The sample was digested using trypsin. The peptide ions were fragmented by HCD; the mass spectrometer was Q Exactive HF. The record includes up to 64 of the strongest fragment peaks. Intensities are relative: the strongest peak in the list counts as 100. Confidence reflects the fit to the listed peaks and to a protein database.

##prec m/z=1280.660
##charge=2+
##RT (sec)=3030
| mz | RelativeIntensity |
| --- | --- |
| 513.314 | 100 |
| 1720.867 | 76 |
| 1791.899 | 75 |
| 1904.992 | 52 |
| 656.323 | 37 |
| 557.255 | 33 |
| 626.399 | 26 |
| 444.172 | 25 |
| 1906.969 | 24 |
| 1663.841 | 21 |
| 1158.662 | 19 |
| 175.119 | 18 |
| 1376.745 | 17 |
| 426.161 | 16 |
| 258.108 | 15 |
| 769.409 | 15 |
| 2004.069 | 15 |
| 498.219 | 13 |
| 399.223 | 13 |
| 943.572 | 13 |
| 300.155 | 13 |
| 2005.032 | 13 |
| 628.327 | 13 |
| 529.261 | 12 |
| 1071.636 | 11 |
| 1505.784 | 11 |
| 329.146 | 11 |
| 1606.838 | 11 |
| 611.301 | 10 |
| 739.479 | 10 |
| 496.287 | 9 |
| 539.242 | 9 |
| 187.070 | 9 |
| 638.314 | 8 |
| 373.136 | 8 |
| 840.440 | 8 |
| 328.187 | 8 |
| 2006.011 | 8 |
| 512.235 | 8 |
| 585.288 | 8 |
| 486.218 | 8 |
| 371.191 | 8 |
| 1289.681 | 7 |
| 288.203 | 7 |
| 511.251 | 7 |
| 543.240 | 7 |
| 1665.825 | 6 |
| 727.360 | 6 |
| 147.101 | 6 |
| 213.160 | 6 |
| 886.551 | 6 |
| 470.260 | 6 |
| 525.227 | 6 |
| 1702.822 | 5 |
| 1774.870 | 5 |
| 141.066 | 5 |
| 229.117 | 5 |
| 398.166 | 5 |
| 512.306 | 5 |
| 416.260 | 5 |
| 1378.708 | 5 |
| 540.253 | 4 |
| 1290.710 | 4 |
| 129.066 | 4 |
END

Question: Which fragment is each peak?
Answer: 513.314 [y5], 1720.867 [y18], 1791.899 [y19], 1904.992 [y20], 656.323 [b7], 557.255 [b6], 626.399 [y6], 444.172 [b5], 1663.841 [y17], 1158.662 [y12], 175.119 [y1], 1376.745 [y14], 426.161 [b5-H2O], 258.108 [b3], 769.409 [b8], 2004.069 [y21], 399.223 [ADLV internal], 943.572 [y9], 300.155 [ADL internal], 628.327 [a7], 529.261 [a6], 1071.636 [y11], 1505.784 [y15], 329.146 [b4], 1606.838 [y16], 739.479 [y7], 496.287 [y5-NH3], 539.242 [b6-H2O], 187.070 [GE internal], 638.314 [b7-H2O], 373.136 [GEAD internal], 840.440 [b9], 328.187 [DLV internal], 288.203 [y2], 213.160 [LV internal], 886.551 [y8], 1774.870 [y19-NH3], 229.117 [DL internal], 416.260 [y4], 129.066 [b2]

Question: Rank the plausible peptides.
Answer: AGEADLVIAGGTESMSGAGFILPGAIR
Confidence: secure, 99%
Other candidates: nothing close

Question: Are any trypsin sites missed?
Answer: It has none.

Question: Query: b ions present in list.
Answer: b2, b3, b4, b5, b6, b7, b8 and b9.

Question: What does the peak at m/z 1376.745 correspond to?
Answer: That peak, m/z 1376.745, is y14: the last 14 residues (SMSGAGFILPGAIR), charge 1+.